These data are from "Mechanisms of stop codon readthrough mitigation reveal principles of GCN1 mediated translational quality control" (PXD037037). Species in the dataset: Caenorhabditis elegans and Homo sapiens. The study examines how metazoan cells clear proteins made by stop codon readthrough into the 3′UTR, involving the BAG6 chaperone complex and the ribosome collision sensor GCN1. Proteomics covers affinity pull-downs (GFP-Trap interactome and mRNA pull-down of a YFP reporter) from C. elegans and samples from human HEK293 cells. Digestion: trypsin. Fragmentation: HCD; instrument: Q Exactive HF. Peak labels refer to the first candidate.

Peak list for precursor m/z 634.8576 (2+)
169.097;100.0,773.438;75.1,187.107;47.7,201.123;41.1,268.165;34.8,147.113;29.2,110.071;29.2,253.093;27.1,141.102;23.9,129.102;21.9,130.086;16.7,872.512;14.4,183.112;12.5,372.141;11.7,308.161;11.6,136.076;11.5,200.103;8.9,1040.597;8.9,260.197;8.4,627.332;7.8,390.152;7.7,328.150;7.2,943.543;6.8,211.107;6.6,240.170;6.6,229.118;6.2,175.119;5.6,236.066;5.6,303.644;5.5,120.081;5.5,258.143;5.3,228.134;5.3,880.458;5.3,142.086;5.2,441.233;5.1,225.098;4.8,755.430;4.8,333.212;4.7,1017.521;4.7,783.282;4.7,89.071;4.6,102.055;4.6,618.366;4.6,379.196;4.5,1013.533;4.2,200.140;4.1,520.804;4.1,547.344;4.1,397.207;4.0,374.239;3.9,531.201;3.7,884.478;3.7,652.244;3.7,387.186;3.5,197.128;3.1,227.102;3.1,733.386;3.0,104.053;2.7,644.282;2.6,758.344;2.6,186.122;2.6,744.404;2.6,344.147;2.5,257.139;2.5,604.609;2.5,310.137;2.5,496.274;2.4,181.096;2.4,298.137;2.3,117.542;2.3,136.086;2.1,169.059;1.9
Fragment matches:
- 147.113: y(1) +K
- 333.212: y(2) +K(+58.01)
- 547.344: y(4) +TL
- 773.438: y(6) +PE
- 872.512: y(7) +V
- 943.543: y(8) +A
- 1040.597: y(9) +P
- 520.804: y(9)²⁺
- 229.118: b(2) +EV
- 397.207: b(4) +PA
- 496.274: b(5) +V
- 129.102: y(1)-H2O
- 130.086: y(1)-NH3
- 755.430: y(6)-H2O
- 211.107: b(2)-H2O
- 308.161: b(3)-H2O
- 379.196: b(4)-H2O
- 102.055: a(1)
- 201.123: a(2)
- 268.165: int. VPA
- 310.137: int. PET-H2O
- 328.150: int. PET
- 441.233: int. PETL
- 627.332: int. PETLK(+58.01)
Peptide call: EVPAVPETLK(+58.01)K
Reliability: leaning
Next best: none
Neutral mass: 1267.701 Da